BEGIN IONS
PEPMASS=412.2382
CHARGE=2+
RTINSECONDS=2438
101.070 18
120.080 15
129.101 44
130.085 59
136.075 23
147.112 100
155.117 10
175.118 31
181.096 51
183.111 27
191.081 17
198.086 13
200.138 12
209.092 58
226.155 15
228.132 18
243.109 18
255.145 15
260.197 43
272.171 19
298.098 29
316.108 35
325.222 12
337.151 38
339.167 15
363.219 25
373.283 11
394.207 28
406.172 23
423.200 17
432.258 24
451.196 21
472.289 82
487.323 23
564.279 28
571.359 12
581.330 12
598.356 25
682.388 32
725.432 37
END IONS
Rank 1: [Gln->pyro-Glu]-QPQGGILK
Conf.: 99%
Calculated mass: 822.4600 Da | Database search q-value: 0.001 | Protein match: Isoform Beta-3 of Beta-chimaerin (CHN2, P52757-9) | Observed mass: 822.462 Da | Order not fixed by the main ion series: Q1-P2
Identified fragments: 101.070 -> immonium Q, 129.101 -> y1-H2O, 130.085 -> y1-NH3, 147.112 -> y1, 181.096 -> a2, 191.081 -> b2-H2O, 209.092 -> b2, 228.132 -> int. GGI, 243.109 -> int. QGG, 260.197 -> y2, 337.151 -> b3, 373.283 -> y3, 423.200 -> a5, 451.196 -> b5, 487.323 -> y5, 564.279 -> b6, 598.356 -> y6-NH3

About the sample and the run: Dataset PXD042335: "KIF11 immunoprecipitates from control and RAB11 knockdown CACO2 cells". The biological source of the sample is Homo sapiens. Sample details: strain: Caco2; material: cell lysate immunoprecipitate. Proteins were subjected to digestion with trypsin. These are HCD spectra acquired on Q Exactive HF.